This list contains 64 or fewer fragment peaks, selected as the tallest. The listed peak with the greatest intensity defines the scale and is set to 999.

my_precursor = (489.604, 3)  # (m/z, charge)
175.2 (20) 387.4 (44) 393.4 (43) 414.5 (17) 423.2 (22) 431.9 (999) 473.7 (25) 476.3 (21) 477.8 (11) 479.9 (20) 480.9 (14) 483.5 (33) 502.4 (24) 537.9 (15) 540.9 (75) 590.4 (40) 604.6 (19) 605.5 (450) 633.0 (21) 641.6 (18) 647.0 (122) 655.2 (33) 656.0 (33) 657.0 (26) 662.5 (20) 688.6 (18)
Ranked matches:
1. (tmt)-YPN(deam)GFRDVLR: 0.99
Formula: C64[13C]4H104N17[15N]O18 | Monoisotopic mass: 1465.7881 Da | Explained intensity: 86% | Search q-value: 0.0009 | From protein: Mitochondrial carnitine/acylcarnitine carrier protein (Slc25a20, Q9Z2Z6) | Position in protein: 245-254 | Neutral mass: 1465.790 Da | Residues the ladder does not order: P2-N3, F5-R6
Identified fragments:
y1: 175.2
y3: 387.4
b1: 393.4
y7^2+: 431.9
b6^2+: 483.5
y4: 502.4
b7^2+: 540.9
b8^2+: 590.4
b3: 605.5
b9^2+: 647.0
b4: 662.5

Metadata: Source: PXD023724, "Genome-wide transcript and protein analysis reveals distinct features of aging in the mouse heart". This sample is of Mus musculus origin. Conditions of this sample: strain: Diversity Outbred; material: heart; mixed in run: 10 mice of ages 6, 12 and 18 months, both sexes. Digestion was done with trypsin. Run on Orbitrap Fusion, fragmented with CID. Expect fragment mass errors of up to 0.5 m/z.